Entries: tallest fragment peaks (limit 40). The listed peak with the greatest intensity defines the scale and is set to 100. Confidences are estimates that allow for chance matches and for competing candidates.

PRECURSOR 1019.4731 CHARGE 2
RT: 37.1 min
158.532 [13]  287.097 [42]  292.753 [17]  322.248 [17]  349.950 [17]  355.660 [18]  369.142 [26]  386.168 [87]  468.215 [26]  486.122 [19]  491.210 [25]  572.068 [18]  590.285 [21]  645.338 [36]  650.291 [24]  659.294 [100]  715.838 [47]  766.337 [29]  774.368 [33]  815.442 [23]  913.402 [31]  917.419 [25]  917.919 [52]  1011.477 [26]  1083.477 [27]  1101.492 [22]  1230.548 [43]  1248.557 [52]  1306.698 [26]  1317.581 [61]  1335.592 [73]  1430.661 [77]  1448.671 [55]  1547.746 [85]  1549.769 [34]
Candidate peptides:
1. LGEAHEEFSTFSIVNGDVS - good
Modifications: none; Molecular formula: C89H132N22O33; Calculated mass: 2036.9327 Da; Precursor error: -0.5 ppm; Bonds covered: 8 of 18; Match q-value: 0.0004; From protein: Uncharacterized protein (FEAC_07730, A0A0D8FWN4); Location: 313-331; Observed mass: 2036.932 Da; Residues whose order the peaks leave open: L1-E7, S9-T10, N15-D17, V18-S19
Fragment ions: 287.097 is int(NGD) | 386.168 is int(VNGD) | 491.210 is y5 | 590.285 is y6 | 659.294 is b12-H2O 2+ | 715.838 is b13-H2O 2+ | 766.337 is b7 | 774.368 is b14 2+ | 913.402 is b8 | 917.419 is b17 2+ | 917.919 is b17 2+ M+1 | 1083.477 is b10-H2O | 1101.492 is b10 | 1230.548 is b11-H2O | 1248.557 is b11 | 1317.581 is b12-H2O | 1335.592 is b12 | 1430.661 is b13-H2O | 1448.671 is b13 | 1547.746 is b14

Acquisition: The sample analysed here came from Ferrimicrobium acidiphilum DSM 19497. Enzyme: trypsin. MS/MS on Orbitrap Fusion, fragmentation by HCD.